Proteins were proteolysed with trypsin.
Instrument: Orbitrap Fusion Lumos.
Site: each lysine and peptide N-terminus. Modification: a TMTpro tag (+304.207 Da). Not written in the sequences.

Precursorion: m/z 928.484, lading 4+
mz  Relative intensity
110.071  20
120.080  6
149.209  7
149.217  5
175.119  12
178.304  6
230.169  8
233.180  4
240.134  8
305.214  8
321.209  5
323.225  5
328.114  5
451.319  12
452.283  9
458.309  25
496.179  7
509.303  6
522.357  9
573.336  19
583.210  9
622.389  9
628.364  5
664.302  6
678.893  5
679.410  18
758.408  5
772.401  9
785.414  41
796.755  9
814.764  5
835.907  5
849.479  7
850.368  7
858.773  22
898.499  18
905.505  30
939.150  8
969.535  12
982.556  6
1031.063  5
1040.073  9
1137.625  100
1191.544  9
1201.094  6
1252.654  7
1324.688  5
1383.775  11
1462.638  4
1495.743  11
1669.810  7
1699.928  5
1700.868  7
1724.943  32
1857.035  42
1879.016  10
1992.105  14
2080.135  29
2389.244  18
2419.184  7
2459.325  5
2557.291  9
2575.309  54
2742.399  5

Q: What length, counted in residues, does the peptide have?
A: Its length is 33 residues.

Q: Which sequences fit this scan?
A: FGLGPEPPRQPPFPGLSHGDADPAALPDDVALR, secure

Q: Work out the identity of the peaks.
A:
ion	m/z
y1	175.119
y4	458.309
y5	573.336
y7	785.414
y8	898.499
y9	969.535
y11	1137.625
y12	1252.654
y15	1495.743
b1	452.283
b2	509.303
b3	622.389
b4	679.410
b6	905.505
b9++	628.364
b10	1383.775
b13	1724.943
b15	1879.016
b16	1992.105
b17++	1040.073
b19+++	758.408
b20+++	796.755
b22+++	858.773
b24	2742.399
b17-H2O++	1031.063
b22-NH3	2557.291
int(PAA)	240.134
int(PDD)	328.114
H immonium	110.071
F immonium	120.080
whole tag	305.214

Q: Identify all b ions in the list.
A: b1, b2, b3, b4, b6, b9, b10, b13, b15, b16, b17, b19, b20, b22 and b24.

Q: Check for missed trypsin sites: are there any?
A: Yes, 1; the enzyme did not cut after R9.

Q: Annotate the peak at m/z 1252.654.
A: Identity of m/z 1252.654: y12 - the last 12 residues (DPAALPDDVALR), charge 1+.